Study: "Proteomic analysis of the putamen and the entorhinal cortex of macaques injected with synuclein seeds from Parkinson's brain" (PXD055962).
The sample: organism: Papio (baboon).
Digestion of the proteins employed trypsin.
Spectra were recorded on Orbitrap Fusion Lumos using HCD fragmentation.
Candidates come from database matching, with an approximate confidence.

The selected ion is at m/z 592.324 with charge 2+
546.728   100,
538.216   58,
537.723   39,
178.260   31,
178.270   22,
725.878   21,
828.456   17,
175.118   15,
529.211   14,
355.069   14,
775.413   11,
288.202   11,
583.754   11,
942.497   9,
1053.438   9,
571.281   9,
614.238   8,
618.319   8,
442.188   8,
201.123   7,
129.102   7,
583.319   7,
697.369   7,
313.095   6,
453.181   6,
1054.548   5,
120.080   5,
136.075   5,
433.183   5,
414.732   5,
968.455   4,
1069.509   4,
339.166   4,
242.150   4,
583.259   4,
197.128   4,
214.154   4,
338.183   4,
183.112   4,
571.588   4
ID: QLNPINLTDR
Confidence in the match: highly likely
Modifications: none
Molecular formula: C50H86N16O17
Calculated mass: 1182.6357 Da
Share of listed intensity explained: 15%
Cleavages seen: 4 of 9
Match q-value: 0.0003
Protein match: RNA 3'-terminal phosphate cyclase (RTCA, A0A096MT18)
Neutral mass: 1182.633 Da
Order not shown by the fragments: Q1-L2, P4-I5, N6-D9
Interpreted peaks:
828.456 y7
175.118 y1
942.497 y8
618.319 y5
583.319 prec-H2O²⁺
414.732 y7²⁺
339.166 b3-NH3
242.150 b2
214.154 a2
338.183 b3-H2O